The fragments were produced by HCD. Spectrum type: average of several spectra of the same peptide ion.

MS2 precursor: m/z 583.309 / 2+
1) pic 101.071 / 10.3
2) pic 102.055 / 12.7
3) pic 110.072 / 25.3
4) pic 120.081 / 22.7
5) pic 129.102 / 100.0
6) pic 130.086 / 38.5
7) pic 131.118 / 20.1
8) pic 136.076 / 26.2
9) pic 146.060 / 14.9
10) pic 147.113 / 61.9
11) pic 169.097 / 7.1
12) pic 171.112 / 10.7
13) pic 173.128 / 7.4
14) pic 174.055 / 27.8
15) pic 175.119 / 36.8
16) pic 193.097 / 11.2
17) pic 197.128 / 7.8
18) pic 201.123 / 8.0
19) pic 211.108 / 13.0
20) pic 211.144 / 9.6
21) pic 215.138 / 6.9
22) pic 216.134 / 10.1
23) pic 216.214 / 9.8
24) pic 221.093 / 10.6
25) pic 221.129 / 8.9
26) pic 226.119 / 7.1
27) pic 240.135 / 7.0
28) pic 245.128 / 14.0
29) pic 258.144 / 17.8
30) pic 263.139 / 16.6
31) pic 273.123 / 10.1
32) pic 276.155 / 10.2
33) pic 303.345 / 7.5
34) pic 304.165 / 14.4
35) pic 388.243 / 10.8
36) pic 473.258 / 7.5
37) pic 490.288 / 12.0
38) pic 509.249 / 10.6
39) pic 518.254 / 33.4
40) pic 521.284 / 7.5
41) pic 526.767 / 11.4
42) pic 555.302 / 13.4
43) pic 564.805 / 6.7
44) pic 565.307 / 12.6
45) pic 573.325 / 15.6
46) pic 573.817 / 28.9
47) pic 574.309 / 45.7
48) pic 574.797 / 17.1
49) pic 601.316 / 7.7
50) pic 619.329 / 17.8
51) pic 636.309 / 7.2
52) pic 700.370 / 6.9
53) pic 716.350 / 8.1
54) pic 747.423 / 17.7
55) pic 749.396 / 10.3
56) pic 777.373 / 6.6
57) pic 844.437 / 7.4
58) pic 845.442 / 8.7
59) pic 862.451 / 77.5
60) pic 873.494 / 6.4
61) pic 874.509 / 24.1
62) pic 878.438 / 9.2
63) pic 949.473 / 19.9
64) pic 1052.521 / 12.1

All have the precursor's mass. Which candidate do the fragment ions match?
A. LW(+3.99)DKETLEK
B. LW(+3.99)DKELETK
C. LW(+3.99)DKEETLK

A, sequence LW(+3.99)DKETLEK. The matched b and y ions number 10 for A, 8 for B and 8 for C.

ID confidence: confident
Identified fragments: 147.113: y1, 276.155: y2, 490.288: y4, 619.329: y5, 747.423: y6, 862.451: y7, 1052.521: y8, 526.767: y8^2, 304.165: b2, 777.373: b6, 129.102: y1-H2O, 130.086: y1-NH3, 258.144: y2-H2O, 473.258: y4-NH3, 601.316: y5-H2O, 844.437: y7-H2O, 518.254: y8-NH3^2, 574.309: prec-H2O^2, 574.797: prec-NH3^2, 102.055: imm(E)